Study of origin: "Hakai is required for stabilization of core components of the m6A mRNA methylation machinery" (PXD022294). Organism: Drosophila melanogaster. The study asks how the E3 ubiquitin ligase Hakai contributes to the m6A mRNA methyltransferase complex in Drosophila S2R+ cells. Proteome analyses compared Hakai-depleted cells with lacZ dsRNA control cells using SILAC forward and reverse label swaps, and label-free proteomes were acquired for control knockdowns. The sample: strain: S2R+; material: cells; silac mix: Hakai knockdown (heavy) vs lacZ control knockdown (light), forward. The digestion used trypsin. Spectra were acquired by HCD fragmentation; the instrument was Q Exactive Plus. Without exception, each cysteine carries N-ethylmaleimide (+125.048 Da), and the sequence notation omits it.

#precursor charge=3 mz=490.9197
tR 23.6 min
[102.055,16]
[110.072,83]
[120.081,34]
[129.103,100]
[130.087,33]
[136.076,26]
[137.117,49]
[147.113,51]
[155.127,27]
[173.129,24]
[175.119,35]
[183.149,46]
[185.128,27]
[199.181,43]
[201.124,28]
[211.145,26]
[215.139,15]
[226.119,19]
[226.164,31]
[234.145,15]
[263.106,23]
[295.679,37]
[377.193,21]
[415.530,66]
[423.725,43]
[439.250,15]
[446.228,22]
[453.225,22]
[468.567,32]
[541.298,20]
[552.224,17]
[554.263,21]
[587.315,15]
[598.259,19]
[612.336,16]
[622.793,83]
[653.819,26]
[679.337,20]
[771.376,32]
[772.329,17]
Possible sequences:
- LLHDEASDDKSIK: high, 90%
PTMs: none
Molecular formula: C62H103N17O24
Calculated mass: 1469.7362 Da
Mass error: +0.7 ppm
Explained intensity: 46%
Backbone bonds with an ion: 6 of 12
Protein: RE24907p (Saf-B, Q8IGV1)
Protein positions: 248-260
Peak assignments:
[102.055,16] immonium E
[110.072,83] immonium H
[120.081,34] ?
[129.103,100] y1-H2O
[130.087,33] y1-NH3
[136.076,26] ?
[137.117,49] ?
[147.113,51] y1
[155.127,27] ?
[173.129,24] ?
[175.119,35] ?
[183.149,46] ?
[185.128,27] ?
[199.181,43] a2
[201.124,28] ?
[211.145,26] ?
[215.139,15] ?
[226.119,19] ?
[226.164,31] ?
[234.145,15] ?
[263.106,23] ?
[295.679,37] y5^2+
[377.193,21] ?
[415.530,66] y11^3+
[423.725,43] ?
[439.250,15] ?
[446.228,22] ?
[453.225,22] y12^3+
[468.567,32] ?
[541.298,20] ?
[552.224,17] ?
[554.263,21] y10^2+
[587.315,15] ?
[598.259,19] ?
[612.336,16] ?
[622.793,83] y11^2+
[653.819,26] b12-H2O^2+
[679.337,20] b6
[771.376,32] ?
[772.329,17] ?